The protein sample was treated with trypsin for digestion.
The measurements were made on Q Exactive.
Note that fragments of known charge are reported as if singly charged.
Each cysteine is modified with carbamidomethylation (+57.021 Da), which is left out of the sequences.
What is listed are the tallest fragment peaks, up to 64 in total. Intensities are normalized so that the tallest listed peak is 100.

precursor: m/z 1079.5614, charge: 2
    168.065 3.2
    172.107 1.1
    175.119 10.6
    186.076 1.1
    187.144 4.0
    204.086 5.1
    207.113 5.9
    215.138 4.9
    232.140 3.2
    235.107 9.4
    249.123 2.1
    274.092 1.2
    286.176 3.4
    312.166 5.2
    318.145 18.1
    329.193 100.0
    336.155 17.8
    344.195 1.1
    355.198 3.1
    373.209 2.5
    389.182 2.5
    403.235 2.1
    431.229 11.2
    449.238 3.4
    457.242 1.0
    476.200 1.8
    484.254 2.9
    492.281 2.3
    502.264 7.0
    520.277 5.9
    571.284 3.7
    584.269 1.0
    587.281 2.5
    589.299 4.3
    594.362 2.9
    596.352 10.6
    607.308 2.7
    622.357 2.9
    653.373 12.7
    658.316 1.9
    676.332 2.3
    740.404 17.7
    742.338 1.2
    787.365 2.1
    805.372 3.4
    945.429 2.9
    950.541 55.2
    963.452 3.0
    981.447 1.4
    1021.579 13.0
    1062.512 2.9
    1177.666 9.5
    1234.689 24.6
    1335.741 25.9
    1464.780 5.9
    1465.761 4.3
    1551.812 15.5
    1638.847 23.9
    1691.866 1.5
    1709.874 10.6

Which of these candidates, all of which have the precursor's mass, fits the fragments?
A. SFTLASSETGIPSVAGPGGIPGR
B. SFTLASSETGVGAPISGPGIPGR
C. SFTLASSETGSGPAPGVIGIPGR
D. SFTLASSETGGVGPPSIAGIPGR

The answer is B.

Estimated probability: 99%
Fragment assignments: 175.119 y1; 232.140 y2; 329.193 y3; 596.352 y6; 653.373 y7; 740.404 y8; 950.541 y10; 1021.579 y11; 1177.666 y13; 1234.689 y14; 1335.741 y15; 1464.780 y16; 1551.812 y17; 1638.847 y18; 1709.874 y19; 235.107 b2; 336.155 b3; 449.238 b4; 520.277 b5; 607.308 b6; 981.447 b10; 312.166 y3-17; 1691.866 y19-18; 318.145 b3-18; 431.229 b4-18; 502.264 b5-18; 589.299 b6-18; 676.332 b7-18; 805.372 b8-18; 1062.512 b11-18; 207.113 a2; 492.281 a5; 187.144 TL-28 internal; 215.138 TL internal; 249.123 FT internal; 286.176 TLA internal; 355.198 PISG internal; 373.209 TLAS internal